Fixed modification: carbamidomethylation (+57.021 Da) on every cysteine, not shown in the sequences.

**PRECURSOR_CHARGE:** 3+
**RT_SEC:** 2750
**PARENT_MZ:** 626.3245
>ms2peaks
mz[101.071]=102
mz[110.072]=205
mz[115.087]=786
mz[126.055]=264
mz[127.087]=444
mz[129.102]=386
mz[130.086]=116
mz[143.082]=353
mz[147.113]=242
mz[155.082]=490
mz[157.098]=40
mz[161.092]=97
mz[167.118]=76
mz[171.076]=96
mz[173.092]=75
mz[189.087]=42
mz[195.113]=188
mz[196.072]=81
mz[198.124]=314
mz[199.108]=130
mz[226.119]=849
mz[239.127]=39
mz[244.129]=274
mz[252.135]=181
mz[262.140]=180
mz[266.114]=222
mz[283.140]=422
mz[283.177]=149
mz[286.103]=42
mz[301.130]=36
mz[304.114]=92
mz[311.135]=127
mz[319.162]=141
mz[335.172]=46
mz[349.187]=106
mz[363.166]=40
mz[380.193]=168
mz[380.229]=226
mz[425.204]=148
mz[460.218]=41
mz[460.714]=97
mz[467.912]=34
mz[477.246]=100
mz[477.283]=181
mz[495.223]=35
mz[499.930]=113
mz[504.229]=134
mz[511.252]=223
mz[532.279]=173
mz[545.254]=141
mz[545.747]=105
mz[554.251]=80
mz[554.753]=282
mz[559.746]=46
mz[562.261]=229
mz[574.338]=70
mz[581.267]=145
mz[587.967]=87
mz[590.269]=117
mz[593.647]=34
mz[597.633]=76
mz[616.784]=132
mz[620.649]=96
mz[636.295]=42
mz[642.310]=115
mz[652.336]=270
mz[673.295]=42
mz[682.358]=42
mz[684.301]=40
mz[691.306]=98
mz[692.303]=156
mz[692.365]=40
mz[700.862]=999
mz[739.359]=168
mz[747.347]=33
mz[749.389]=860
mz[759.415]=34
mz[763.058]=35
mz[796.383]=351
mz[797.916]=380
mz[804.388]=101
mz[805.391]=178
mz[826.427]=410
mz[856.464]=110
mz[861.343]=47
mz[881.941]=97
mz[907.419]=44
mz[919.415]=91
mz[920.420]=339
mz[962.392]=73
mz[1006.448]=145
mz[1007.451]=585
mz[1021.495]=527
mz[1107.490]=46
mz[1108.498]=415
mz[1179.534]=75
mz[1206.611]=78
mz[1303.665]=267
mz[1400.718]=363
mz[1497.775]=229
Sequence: PQGPPPPGKPQGPPPQ[+0.9840]GDK
Probability: 99%
Mods: deamidation on Q16; Molecular formula: C84H129N23O26; Theoretical neutral mass: 1875.9479 Da; Precursor error: +2.0 ppm; Cleavages seen: 14 of 18; Order taken from the database: P1-Q2, G8-K9, P10-Q11, P15-Q16
Annotation: 101.071: Q immonium, 127.087: internal-GP-CO, 129.102: y1-H2O, 130.086: y1-NH3, 147.113: y1, 155.082: internal-GP, 167.118: internal-PP-CO, 195.113: internal-PP, 198.124: a2, 226.119: b2, 244.129: y2-H2O, 252.135: internal-GPP, 262.140: y2, 266.114: b3-NH3, 283.140: b3, 283.177: internal-PGK, 319.162: y3, 349.187: internal-GPPP, 363.166: b4-NH3, 380.193: b4, 380.229: internal-PPGK, 460.218: b5-NH3, 477.246: b5, 477.283: internal-PPPGK, 511.252: y10^2, 532.279: y16^3, 545.254: y5, 574.338: internal-PPPPGK, 620.649: prec-NH3^3, 642.310: y6, 652.336: y13^2, 700.862: y14^2, 739.359: y7, 749.389: y15^2, 796.383: y8, 797.916: y16^2, 826.427: y17^2, 856.464: b9, 881.941: y18-NH3^2, 907.419: y9-NH3, 1021.495: y10, 1206.611: y12, 1303.665: y13, 1400.718: y14, 1497.775: y15

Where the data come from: Sample species: Homo sapiens. Protease for the digest: trypsin. Fragmented using HCD.